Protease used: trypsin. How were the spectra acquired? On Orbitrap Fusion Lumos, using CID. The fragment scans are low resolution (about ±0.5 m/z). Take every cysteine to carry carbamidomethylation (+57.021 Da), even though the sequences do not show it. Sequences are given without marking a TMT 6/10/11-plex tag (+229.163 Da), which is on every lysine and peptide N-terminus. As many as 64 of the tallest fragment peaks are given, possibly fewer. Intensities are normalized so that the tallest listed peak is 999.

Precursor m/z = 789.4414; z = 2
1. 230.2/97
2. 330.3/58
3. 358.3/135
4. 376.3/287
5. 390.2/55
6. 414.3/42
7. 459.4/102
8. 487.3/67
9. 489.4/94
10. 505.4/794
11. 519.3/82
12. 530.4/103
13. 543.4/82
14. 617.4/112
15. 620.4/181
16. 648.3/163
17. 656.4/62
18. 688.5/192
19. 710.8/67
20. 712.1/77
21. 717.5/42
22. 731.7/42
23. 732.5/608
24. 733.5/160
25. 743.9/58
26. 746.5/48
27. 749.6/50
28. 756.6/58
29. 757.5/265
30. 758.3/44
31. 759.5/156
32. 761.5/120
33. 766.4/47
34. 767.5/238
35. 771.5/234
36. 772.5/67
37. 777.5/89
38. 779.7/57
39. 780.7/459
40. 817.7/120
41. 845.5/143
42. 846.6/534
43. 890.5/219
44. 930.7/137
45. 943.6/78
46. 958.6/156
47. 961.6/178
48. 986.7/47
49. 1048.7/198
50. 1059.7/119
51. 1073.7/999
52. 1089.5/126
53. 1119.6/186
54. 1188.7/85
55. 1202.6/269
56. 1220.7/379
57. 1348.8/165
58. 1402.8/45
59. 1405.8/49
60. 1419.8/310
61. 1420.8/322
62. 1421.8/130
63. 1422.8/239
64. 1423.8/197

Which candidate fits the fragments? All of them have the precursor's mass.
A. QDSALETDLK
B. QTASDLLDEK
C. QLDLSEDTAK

Option B.

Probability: 99%
Fragment ions: 330.3 -> a1, 358.3 -> b1, 376.3 -> y1, 459.4 -> b2, 487.3 -> y2-H2O, 505.4 -> y2, 530.4 -> b3, 617.4 -> b4, 620.4 -> y3, 732.5 -> b5, 733.5 -> y4, 780.7 -> p-H2O++, 845.5 -> b6, 846.6 -> y5, 930.7 -> a7, 943.6 -> y6-H2O, 958.6 -> b7, 961.6 -> y6, 1048.7 -> y7, 1073.7 -> b8, 1119.6 -> y8, 1202.6 -> b9, 1220.7 -> y9